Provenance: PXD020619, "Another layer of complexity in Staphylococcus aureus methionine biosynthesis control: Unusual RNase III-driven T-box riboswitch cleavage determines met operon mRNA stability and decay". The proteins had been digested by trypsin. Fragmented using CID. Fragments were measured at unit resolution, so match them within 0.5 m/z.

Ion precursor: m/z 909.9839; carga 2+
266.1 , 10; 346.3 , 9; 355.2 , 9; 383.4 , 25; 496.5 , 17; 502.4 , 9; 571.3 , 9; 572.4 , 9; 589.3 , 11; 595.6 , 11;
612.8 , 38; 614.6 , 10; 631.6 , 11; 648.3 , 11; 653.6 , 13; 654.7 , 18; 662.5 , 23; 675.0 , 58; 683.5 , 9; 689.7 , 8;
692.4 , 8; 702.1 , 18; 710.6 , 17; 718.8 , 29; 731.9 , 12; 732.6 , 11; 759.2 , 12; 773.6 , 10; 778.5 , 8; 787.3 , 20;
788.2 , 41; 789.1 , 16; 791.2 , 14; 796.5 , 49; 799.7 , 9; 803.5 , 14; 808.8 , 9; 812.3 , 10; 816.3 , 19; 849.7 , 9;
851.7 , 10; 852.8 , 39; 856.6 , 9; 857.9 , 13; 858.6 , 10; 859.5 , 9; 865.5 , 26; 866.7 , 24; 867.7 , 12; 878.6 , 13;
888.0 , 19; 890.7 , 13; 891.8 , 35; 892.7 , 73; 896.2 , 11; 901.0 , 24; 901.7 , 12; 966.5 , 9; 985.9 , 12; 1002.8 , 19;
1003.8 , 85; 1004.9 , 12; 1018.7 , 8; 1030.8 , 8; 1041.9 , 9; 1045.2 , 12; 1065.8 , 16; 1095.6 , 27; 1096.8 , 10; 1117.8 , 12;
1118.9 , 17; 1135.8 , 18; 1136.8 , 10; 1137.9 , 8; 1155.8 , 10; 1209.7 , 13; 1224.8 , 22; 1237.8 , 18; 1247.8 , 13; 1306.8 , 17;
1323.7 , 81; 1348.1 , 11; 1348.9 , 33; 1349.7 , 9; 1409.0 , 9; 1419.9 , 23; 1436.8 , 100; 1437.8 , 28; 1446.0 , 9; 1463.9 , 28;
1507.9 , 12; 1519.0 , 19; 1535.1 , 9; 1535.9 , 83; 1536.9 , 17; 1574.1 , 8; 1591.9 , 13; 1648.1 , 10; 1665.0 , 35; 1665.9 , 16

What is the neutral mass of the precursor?
Subtract 1.00728 from the m/z and multiply the result by 2: 1817.953 Da.

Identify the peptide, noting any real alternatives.
NIQDTEDLR[Label:13C(6)15N(4)]EVIVEK[Label:13C(6)15N(2)] (high)

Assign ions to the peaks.
m/z 383.4: y3
m/z 496.5: y4
m/z 502.4: y8++
m/z 595.6: y5
m/z 612.8: b10++
m/z 675.0: y11++
m/z 683.5: b6-H2O
m/z 732.6: y12++
m/z 796.5: y13++
m/z 890.7: y7
m/z 901.0: parent-H2O++
m/z 1003.8: y8
m/z 1004.9: y8 isotope
m/z 1095.6: b9
m/z 1096.8: b9 isotope
m/z 1118.9: y9
m/z 1224.8: b10
m/z 1247.8: y10
m/z 1323.7: b11
m/z 1348.9: y11
m/z 1349.7: y11 isotope
m/z 1436.8: b12
m/z 1437.8: b12 isotope
m/z 1463.9: y12
m/z 1519.0: b13-NH3
m/z 1535.9: b13
m/z 1536.9: b13 isotope
m/z 1591.9: y13
m/z 1665.0: b14
m/z 1665.9: b14 isotope

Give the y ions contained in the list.
y3, y4, y5, y7, y8, y9, y10, y11, y12 and y13.

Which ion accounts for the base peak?
For m/z 1436.8, the assignment is b12: the first 12 residues (NIQDTEDLREVI), charge 1+.